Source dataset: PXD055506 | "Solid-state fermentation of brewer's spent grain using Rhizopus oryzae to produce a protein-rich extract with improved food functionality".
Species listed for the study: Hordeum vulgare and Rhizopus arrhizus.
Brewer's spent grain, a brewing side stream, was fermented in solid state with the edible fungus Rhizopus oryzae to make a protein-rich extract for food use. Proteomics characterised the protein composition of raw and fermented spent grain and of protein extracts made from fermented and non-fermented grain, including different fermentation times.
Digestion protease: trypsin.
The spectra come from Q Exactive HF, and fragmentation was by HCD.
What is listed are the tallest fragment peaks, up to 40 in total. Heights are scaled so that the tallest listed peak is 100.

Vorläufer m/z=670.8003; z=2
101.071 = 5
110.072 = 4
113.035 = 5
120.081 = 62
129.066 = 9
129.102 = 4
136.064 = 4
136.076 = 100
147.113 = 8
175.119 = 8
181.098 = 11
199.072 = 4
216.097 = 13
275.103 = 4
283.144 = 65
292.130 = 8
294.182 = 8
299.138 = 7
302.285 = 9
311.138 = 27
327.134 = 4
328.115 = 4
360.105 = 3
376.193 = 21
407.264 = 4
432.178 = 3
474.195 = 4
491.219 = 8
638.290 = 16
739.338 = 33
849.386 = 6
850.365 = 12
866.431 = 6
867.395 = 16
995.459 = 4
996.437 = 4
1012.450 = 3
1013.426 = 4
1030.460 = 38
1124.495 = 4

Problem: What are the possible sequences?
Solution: FYYQTFDSNR
Chance of being right: 0.99

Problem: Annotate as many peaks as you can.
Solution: [(101.071, "imm(Q)"), (120.081, "imm(F)"), (136.076, "imm(Y)"), (175.119, "y1+"), (283.144, "a2+"), (292.130, "internal YQ"), (299.138, "internal YY-CO"), (311.138, "b2+"), (327.134, "internal YY"), (376.193, "y3+"), (491.219, "y4+"), (638.290, "y5+"), (739.338, "y6+"), (849.386, "y7-H2O+"), (850.365, "b6+"), (867.395, "y7+"), (1012.450, "y8-H2O+"), (1013.426, "y8-NH3+"), (1030.460, "y8+")]

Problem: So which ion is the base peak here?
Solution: The signal at m/z 136.076 is annotated imm(Y): the immonium ion of tyrosine.